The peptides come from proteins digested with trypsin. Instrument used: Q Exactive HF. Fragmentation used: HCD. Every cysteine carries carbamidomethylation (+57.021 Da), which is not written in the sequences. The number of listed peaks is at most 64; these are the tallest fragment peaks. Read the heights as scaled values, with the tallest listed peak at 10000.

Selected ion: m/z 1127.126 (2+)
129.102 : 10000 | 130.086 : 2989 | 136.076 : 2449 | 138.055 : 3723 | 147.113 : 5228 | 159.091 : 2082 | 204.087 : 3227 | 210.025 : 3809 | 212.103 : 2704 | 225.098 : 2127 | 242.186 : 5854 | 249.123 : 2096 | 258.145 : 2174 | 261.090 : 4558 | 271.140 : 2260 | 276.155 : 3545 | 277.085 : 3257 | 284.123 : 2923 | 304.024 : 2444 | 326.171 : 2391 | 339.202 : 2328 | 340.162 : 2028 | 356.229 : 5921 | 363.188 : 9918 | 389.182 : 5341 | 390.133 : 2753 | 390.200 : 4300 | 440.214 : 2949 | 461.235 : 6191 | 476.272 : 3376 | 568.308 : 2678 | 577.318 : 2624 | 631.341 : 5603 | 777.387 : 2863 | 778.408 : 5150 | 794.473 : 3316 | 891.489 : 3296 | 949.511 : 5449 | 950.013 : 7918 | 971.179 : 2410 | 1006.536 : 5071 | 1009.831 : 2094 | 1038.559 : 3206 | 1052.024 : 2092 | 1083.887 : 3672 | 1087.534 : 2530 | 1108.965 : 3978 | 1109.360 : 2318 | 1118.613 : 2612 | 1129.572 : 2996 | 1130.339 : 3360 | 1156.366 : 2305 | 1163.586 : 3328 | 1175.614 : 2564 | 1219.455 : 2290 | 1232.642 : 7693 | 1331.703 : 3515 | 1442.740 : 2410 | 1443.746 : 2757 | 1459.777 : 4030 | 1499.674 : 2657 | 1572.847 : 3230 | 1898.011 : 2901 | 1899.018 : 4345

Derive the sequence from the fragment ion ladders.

Precursor neutral mass is 2252.237 Da (m/z 1127.126, charge state 2+).

y ladder, starting at 19.018 for water plus a proton, read from the C-terminus:
y1 147.113: +128.095 = K
y2 276.155: +129.042 = E
y3 390.200: +114.045 = N
y4 461.235: +71.035 = A
y6 631.341: +170.106 = maybe A + V, or G + L/I; order not shown
y7 778.408: +147.067 = F
y8 891.489: +113.081 = L/I
y9 1038.559: +147.070 = F
y10 1175.614: +137.055 = H
y11 1232.642: +57.028 = G
y12 1331.703: +99.061 = V
y13 1459.777: +128.074 = Q
y14 1572.847: +113.070 = L/I
y ion 1898.011: +325.164 = a gap (residues unknown)
From the final y ion to the whole peptide (MH+): 355.23 = a gap (residues unknown)

b series read N-terminus first; origin at a proton (1.007):
b2 242.186: +241.179 = maybe K + L/I; order not shown
b3 356.229: +114.043 = N
b5 568.308: +212.079 = maybe D + P; order not shown
b7 794.473: +226.165 = possibly L/I + L/I

Across the two ladders, b 568.308 to the complement of y 1572.847: 113.10 = L/I

What the steps support is {241.179}N{212.079}LLQVGHFLF{170.106}ANEK; they leave the rest open. I and L are not distinguished.

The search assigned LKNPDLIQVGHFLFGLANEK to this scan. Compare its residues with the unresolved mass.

241.179 = LK (calculated 241.179)
212.079 = PD (calculated 212.080)
170.106 = GL (calculated 170.106)
Peptide mass: 2252.232 Da (calculated).

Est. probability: 99%
Annotation:
147.113: y1
276.155: y2
390.200: y3
461.235: y4
631.341: y6
778.408: y7
891.489: y8
1038.559: y9
1175.614: y10
1232.642: y11
1331.703: y12
1459.777: y13
1572.847: y14
1898.011: y17
949.511: y17^2
1006.536: y18^2
242.186: b2
356.229: b3
568.308: b5
794.473: b7
129.102: y1-18
130.086: y1-17
258.145: y2-18
1442.740: y13-17
339.202: b3-17
1118.613: parent-17^2
212.103: internal-NP
326.171: internal-PDL
440.214: internal-NPDL
950.013: y17^2 isotope
1443.746: y13-17 isotope
1899.018: y17 isotope